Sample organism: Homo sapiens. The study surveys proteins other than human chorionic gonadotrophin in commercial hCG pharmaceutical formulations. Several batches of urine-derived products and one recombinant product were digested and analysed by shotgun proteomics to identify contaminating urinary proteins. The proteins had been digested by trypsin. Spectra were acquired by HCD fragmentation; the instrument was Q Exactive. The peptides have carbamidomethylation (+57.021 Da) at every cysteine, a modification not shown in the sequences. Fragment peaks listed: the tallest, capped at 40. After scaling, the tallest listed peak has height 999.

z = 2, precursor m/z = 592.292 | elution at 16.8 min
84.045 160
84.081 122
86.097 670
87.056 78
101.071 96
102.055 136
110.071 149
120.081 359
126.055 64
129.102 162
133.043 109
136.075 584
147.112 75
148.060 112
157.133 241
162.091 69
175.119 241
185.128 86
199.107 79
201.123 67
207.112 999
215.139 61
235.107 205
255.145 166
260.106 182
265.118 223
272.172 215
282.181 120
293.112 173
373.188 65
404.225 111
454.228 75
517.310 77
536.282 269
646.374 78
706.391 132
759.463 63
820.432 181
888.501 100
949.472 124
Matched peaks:
175.119: y1
272.172: y2
536.282: y4
706.391: y6
820.432: y7
949.472: y8
235.107: b2
255.145: y2-NH3
207.112: a2
199.107: internal-TP
265.118: internal-YT
84.045: imm(E-H2O)
86.097: imm(L/I)
87.056: imm(N)
102.055: imm(E)
120.081: imm(F)
136.075: imm(Y)
Ranked matches:
#1 SFENGIYTPR (firm, 99%)
Mods: none
Theoretical neutral mass: 1182.5669 Da
Protein match: Complement C2 (C2, P06681)
Precursor neutral mass: 1182.569 Da
Termini: one end was not made by the enzyme
Order taken from the database: S1-F2, G5-I6, Y7-T8